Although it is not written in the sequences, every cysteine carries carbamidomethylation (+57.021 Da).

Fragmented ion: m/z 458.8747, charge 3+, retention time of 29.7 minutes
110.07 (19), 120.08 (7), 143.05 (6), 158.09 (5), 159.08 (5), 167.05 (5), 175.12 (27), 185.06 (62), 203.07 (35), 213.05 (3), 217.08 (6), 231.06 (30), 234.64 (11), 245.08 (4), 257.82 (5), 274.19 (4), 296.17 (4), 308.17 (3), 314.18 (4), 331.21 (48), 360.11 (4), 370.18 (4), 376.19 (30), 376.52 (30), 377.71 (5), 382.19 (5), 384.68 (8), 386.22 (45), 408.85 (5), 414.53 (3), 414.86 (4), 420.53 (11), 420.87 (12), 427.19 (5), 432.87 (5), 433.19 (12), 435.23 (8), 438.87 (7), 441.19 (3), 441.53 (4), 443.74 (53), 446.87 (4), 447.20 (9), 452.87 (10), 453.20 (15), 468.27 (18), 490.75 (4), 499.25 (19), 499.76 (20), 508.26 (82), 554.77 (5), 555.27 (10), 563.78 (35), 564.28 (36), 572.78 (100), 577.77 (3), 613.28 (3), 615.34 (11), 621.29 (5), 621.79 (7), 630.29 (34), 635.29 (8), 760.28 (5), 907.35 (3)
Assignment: DDEEDRFHGVR (confidence 0.99)
Modifications: none; Theoretical neutral mass: 1373.5960 Da; Explained intensity: 75%; Bond coverage: 10 of 10; Organism: Homo sapiens; Neutral mass: 1373.602 Da
Assignments:
110.07 19 Imm-H
120.08 7 Imm-F
143.05 6 unknown
158.09 5 y1-17
159.08 5 unknown
167.05 5 unknown
175.12 27 y1
185.06 62 unknown
203.07 35 a2
213.05 3 b2-18
217.08 6 int DE-28
231.06 30 b2
234.64 11 y4^2+
245.08 4 int DE
257.82 5 unknown
274.19 4 y2
296.17 4 unknown
308.17 3 y5^2+
314.18 4 y3-17
331.21 48 y3
360.11 4 b3
370.18 4 unknown
376.19 30 unknown
376.52 30 unknown
377.71 5 y6-17^2+
382.19 5 y9^3+
384.68 8 unknown
386.22 45 y6^2+
408.85 5 unknown
414.53 3 unknown
414.86 4 unknown
420.53 11 y10^3+
420.87 12 y10^3+ isotope
427.19 5 unknown
432.87 5 unknown
433.19 12 unknown
435.23 8 y7-17^2+
438.87 7 unknown
441.19 3 unknown
441.53 4 unknown
443.74 53 y7^2+
446.87 4 unknown
447.20 9 unknown
452.87 10 precursor-18^3+
453.20 15 precursor-18^3+ isotope
468.27 18 y4
490.75 4 unknown
499.25 19 y8-18^2+
499.76 20 y8-18^2+ isotope
508.26 82 y8^2+
554.77 5 unknown
555.27 10 unknown
563.78 35 y9-18^2+
564.28 36 y9-18^2+ isotope
572.78 100 y9^2+
577.77 3 unknown
613.28 3 unknown
615.34 11 y5
621.29 5 y10-18^2+
621.79 7 y10-17^2+
630.29 34 y10^2+
635.29 8 unknown
760.28 5 b6
907.35 3 b7

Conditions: Biological source: Homo sapiens. Ion dissociation was performed by HCD.